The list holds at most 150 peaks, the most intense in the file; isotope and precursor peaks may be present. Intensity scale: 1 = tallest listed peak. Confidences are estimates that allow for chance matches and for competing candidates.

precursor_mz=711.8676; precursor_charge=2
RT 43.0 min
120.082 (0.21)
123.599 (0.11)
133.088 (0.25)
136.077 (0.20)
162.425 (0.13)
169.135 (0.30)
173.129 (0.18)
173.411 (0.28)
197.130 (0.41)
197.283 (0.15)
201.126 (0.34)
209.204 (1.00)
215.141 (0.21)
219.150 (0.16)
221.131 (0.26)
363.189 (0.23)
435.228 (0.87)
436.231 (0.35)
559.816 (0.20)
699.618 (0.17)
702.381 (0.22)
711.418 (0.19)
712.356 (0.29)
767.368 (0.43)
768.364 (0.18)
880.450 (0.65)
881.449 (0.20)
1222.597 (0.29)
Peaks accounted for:
ion	m/z
imm. F	120.082
a2	173.129
b2	201.126
y3	363.189
y6	767.368
y7	880.450
y7 iso1	881.449
y10	1222.597
Candidate: VTDNLLFEQSEK (90%)
Mods: none
Chemical formula: C62H99N15O23
Calculated mass: 1421.7038 Da
Explained intensity: 30%
Bond coverage: 4 of 11
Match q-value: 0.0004
Order not fixed by the main ion series: V1-T2, D3-L5, F7-Q9, S10-K12

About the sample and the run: Protease for the digest: trypsin. Note that the data were acquired on Orbitrap Fusion with HCD fragmentation.